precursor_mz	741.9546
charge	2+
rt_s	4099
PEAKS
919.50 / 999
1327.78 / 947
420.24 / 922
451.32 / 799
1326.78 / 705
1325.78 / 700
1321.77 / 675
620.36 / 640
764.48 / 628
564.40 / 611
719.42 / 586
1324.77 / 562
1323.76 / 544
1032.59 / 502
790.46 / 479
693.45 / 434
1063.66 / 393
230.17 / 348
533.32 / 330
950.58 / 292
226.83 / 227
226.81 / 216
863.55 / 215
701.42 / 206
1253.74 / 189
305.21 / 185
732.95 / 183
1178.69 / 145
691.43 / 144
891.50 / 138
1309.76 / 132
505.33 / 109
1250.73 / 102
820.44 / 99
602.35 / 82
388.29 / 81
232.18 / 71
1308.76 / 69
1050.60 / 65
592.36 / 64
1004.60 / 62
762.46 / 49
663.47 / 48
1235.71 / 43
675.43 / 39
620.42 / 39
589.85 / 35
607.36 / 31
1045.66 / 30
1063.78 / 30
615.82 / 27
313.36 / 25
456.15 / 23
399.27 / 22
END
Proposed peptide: [TMTpro]-DLSVAELK[TMTpro]
Certainty: very high, 99%
Elemental formula: C54[13C]14H117N11[15N]4O20; Monoisotopic mass: 1481.8950 Da; Intensity explained: 60%; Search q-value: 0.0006; Source protein: Large ribosomal subunit protein uL29 (rpmC, Q6MJ22); Precursor neutral mass: 1481.895 Da
Assigned peaks:
whole tag 305.21
b1 420.24
y1 451.32
a2 505.33
b2 533.32
y2 564.40
a3 592.36
b3-H2O 602.35
b3 620.36
y3-H2O 675.43
a4 691.43
y3 693.45
b4-H2O 701.42
b4 719.42
precursor-H2O^2 732.95
a5 762.46
y4 764.48
b5 790.46
y5 863.55
a6 891.50
b6 919.50
y6 950.58
a7 1004.60
b7 1032.59
y7-H2O 1045.66
y7 1063.66

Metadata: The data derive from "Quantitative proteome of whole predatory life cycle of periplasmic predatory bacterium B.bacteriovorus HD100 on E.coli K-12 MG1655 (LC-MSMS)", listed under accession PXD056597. The sample analysed here came from Bdellovibrio bacteriovorus HD100. Recorded for this sample: strain: HD100 and K-12 MG1655; material: cell pellet; genotype: wild type; medium: Ca/HEPES buffer. Protease used: trypsin. Acquisition was done on Orbitrap Fusion Lumos.